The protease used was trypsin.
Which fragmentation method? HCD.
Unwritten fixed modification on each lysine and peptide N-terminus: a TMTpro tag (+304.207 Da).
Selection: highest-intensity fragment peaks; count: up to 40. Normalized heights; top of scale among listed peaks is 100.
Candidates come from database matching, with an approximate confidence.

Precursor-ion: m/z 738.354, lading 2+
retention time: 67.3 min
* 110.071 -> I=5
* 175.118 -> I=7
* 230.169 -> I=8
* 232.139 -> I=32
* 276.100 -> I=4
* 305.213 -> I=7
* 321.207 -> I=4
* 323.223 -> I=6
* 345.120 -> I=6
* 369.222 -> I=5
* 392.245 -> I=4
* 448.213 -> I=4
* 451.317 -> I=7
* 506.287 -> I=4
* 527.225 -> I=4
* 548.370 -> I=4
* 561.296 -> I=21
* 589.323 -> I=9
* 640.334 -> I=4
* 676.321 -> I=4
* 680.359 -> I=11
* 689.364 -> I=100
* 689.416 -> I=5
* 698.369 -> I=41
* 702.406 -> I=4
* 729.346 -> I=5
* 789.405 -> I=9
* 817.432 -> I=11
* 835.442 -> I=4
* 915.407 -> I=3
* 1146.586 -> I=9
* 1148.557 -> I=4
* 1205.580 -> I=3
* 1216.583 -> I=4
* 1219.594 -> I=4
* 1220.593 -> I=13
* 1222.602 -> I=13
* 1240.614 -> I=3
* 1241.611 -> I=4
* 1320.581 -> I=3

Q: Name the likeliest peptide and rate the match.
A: SNT(ph)LDITDGR
Posterior probability: 0.99
Next best: none

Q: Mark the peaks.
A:
175.118,y_1
232.139,y_2
448.213,y_4
561.296,y_5
676.321,y_6
789.405,y_7
392.245,b_1
506.287,b_2
915.407,b_5
589.323,b_3-H3PO4
702.406,b_4-H3PO4
817.432,b_5-H3PO4
1146.586,b_8-H3PO4
689.364,prec-H3PO4^2
729.346,prec-H2O^2
305.213,whole tag